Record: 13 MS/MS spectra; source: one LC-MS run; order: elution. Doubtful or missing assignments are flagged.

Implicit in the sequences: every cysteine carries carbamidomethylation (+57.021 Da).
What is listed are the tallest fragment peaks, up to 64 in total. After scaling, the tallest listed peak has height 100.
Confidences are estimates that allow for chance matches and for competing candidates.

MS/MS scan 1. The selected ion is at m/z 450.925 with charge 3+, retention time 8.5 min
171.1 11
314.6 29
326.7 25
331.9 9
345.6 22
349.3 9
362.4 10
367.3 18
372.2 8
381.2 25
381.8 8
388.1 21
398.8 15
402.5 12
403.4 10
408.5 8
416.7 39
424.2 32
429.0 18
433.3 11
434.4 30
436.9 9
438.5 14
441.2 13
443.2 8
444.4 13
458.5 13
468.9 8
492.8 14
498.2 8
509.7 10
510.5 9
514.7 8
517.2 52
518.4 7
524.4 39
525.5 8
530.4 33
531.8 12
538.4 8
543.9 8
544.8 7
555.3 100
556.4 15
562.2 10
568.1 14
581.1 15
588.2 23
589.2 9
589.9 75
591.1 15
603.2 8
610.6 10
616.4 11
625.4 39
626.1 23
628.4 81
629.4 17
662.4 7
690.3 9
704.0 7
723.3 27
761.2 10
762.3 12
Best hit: RNVAGGPAPERVK, probability 0.90
Modifications: none
Formula: C57H99N21O17
Theoretical neutral mass: 1349.7528 Da
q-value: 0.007
Species: Trichococcus patagoniensis
Peaks accounted for: y5 (628.4), y7^2 (398.8), b4 (441.2), b5 (498.2), b6 (555.3), b7^2 (326.7), b8 (723.3), b8^2 (362.4), b12^2 (603.2), b4-NH3 (424.2), b6-NH3 (538.4), b6+i (556.4), y5+i (629.4)

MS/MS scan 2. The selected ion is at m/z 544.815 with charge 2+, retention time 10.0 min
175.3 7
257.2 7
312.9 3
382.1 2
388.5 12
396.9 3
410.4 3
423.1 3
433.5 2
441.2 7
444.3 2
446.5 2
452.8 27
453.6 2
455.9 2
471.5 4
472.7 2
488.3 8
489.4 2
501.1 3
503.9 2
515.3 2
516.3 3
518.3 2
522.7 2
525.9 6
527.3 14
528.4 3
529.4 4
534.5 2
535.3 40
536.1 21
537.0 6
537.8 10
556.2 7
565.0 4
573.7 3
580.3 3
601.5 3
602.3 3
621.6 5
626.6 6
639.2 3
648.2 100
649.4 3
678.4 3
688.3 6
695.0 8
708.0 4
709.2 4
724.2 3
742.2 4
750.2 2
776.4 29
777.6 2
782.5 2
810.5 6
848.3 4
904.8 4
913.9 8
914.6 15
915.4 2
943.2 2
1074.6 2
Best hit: LAKKPNFDR, probability 0.85
Modifications: none
Formula: C49H81N15O13
Theoretical neutral mass: 1087.6138 Da
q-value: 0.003
Species: Trichococcus patagoniensis
Peaks accounted for: y5 (648.2), y6 (776.4), y6^2 (388.5), y7^2 (452.8), b4 (441.2), b8 (914.6), b7-NH3 (782.5), y5+i (649.4), y6+i (777.6), b8+i (915.4)

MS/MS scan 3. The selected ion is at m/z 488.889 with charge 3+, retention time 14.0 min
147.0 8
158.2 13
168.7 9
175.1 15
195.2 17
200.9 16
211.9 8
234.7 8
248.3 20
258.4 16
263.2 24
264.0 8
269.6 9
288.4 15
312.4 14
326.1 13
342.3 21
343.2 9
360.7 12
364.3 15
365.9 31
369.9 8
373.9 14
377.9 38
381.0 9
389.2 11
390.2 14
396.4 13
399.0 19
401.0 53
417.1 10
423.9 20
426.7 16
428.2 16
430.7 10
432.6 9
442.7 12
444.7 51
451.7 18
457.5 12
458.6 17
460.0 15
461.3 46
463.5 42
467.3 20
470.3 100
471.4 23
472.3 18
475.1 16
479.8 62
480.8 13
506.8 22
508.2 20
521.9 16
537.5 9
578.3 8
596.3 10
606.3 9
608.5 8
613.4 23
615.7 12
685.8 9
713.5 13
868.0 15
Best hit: unknown

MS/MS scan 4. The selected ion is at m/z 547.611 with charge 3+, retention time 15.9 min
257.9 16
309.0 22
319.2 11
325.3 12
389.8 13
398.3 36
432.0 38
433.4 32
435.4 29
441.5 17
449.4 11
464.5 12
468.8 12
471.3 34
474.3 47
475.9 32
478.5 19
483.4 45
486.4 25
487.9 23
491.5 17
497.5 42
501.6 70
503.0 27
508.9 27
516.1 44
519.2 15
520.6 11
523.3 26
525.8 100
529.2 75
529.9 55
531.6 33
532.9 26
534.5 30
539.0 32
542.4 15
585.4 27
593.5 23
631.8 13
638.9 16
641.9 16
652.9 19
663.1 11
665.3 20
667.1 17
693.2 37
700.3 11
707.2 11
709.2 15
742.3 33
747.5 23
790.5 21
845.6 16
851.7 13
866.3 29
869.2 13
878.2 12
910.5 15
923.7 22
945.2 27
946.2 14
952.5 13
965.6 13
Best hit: unidentified

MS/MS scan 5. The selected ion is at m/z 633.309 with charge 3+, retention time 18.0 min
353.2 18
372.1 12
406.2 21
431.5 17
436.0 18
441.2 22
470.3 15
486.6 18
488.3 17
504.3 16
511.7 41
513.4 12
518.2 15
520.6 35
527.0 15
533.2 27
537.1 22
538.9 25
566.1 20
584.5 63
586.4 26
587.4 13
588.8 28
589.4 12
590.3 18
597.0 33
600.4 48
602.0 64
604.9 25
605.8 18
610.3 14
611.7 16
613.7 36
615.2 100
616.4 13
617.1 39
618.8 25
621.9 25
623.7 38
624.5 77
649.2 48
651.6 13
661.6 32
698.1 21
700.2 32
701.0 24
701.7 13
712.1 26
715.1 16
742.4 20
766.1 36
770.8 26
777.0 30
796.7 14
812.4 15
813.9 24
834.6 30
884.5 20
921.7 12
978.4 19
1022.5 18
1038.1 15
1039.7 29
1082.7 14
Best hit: no reliable match

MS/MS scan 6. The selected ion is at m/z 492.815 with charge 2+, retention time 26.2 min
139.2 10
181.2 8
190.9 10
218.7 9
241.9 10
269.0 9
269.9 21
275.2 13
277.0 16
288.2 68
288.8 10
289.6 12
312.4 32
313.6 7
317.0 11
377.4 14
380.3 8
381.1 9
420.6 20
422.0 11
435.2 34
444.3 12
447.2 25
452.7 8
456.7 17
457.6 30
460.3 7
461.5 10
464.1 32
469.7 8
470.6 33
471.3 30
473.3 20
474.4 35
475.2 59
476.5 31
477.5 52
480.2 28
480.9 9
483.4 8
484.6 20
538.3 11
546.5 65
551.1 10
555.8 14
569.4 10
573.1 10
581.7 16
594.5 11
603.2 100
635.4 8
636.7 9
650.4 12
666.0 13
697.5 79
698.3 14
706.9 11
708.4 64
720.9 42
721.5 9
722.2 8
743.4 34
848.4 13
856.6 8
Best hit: KIAVLGDIR, probability 0.65
Peaks accounted for: y2 (288.2), y4 (460.3), y7 (743.4), y8 (856.6), b7 (697.5)

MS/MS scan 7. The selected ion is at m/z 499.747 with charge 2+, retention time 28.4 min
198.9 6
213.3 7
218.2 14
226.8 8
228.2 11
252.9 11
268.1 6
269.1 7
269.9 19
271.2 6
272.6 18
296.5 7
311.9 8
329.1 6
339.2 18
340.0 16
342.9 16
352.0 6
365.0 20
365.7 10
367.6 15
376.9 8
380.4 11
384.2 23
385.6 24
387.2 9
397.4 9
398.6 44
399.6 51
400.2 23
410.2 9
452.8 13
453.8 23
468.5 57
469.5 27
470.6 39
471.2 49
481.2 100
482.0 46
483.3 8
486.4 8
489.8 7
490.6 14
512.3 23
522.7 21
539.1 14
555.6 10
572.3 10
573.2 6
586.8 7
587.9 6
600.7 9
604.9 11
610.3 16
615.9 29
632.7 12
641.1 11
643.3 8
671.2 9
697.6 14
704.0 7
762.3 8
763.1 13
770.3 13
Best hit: no reliable match

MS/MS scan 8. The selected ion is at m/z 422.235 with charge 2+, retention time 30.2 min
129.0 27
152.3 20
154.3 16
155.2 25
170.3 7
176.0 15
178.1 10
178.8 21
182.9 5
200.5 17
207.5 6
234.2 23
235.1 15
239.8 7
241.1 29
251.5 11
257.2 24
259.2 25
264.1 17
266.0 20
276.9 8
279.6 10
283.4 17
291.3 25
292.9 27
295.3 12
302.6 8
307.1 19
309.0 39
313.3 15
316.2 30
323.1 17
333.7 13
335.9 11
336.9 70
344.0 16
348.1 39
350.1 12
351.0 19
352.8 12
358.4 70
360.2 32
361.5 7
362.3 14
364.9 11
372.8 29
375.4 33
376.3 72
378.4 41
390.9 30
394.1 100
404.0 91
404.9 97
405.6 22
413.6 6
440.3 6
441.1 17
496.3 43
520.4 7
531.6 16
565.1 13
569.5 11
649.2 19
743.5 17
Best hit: unknown

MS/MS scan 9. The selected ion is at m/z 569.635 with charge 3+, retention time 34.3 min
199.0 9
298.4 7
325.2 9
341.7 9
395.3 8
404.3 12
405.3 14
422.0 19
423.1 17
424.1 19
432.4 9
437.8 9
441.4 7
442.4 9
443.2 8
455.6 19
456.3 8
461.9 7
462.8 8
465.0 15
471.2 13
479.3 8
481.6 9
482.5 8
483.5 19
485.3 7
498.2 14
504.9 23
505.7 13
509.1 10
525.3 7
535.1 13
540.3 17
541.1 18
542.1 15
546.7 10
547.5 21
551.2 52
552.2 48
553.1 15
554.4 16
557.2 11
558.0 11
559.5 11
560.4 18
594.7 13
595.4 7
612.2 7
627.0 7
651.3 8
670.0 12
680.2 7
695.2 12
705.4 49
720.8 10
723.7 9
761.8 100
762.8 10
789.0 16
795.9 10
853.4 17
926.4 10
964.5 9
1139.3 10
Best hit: SPIADKEIEEYLATK, probability 0.95
Modifications: none
Formula: C76H123N17O27
Theoretical neutral mass: 1705.8774 Da
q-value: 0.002
Species: Trichococcus patagoniensis
Peaks accounted for: y4 (432.4), y7 (853.4), y11^2 (670.0), y12^2 (705.4), y13^2 (761.8), b10^2 (557.2), b12^2 (695.2), a5 (456.3)

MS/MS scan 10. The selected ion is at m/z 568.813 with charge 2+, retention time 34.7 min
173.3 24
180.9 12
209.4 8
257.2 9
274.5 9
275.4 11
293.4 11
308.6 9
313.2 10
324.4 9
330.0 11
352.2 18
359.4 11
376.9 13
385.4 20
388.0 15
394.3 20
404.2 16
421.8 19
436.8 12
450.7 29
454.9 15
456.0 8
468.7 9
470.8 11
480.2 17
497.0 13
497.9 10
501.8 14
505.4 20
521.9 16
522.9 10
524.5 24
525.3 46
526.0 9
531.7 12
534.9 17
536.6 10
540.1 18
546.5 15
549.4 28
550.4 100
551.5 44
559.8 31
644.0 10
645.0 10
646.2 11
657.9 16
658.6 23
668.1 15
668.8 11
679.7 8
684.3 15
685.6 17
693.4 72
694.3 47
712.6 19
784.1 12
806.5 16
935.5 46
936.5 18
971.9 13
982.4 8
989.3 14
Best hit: unidentified

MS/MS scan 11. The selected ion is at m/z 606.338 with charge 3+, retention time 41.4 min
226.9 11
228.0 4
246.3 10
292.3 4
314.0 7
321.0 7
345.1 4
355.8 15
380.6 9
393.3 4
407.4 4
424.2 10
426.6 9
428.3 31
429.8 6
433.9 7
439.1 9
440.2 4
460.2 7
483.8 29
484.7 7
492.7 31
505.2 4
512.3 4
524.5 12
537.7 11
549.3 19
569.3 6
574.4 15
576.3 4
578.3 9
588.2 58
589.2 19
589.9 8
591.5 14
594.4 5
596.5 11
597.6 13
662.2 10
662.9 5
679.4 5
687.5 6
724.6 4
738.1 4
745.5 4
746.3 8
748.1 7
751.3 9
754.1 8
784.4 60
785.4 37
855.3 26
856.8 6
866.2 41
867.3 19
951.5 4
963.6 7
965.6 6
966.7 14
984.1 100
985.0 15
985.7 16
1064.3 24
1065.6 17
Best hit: not identified

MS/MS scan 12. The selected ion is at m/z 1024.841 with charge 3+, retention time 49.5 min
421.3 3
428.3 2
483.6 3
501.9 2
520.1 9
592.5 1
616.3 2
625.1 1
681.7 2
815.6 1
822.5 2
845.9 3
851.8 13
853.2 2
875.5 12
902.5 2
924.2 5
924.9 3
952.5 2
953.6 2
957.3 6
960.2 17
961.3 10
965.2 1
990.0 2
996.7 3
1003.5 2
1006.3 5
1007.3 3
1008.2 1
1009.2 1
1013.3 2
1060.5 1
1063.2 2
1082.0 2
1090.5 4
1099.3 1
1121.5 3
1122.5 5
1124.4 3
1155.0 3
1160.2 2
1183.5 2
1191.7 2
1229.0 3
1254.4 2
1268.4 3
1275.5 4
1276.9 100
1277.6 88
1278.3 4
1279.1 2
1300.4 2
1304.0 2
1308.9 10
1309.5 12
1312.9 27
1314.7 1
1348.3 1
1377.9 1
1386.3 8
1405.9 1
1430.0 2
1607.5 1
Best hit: SDVFAPFEEENGITIVAEVGNSSERFTK, probability 0.90
Modifications: none
Formula: C135H206N34O48
Theoretical neutral mass: 3071.4724 Da
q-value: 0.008
Species: Trichococcus patagoniensis
Peaks accounted for: y10 (1124.4), y20^2 (1090.5), y21^2 (1155.0), y23^2 (1276.9), y23^3 (851.8), y24^2 (1312.9), y25^2 (1386.3), b5 (520.1), y18-H2O^2 (952.5), a4 (421.3)

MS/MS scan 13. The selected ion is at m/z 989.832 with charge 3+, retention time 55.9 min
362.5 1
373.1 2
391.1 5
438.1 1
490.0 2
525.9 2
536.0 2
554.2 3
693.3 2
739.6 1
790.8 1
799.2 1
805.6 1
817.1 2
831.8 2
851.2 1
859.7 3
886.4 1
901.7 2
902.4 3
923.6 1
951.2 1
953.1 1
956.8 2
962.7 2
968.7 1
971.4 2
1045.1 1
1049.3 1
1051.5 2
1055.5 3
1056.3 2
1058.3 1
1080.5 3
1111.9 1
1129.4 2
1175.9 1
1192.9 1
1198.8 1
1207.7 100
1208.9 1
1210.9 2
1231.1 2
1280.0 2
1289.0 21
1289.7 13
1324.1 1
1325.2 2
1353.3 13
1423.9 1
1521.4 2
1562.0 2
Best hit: DM[Oxidation]GAYPSANAAFLLNLGLETLPVRM[Oxidation]DR, probability 0.90
Modifications: oxidation on M2 and oxidation on M25
Formula: C129H207N35O41S2
Theoretical neutral mass: 2966.4630 Da
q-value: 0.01
Species: Trichococcus patagoniensis
Peaks accounted for: y7 (902.4), y19^2 (1080.5), y22^2 (1207.7), y23^2 (1289.0), y25^2 (1353.3), b4 (391.1), b5 (554.2)

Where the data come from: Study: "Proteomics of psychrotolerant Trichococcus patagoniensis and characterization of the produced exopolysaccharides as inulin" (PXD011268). organism=Trichococcus patagoniensis. Experimental condition: strain: DSM 18806T; material: cells; treatment: growth at 30 °C; extract: French press lysate, in-gel tryptic digest; fraction: gel slice b. enzyme=trypsin. Peptides were fragmented with CID and the spectra were recorded on LTQ Orbitrap. Low-resolution MS/MS; allow 0.5 m/z on fragment masses.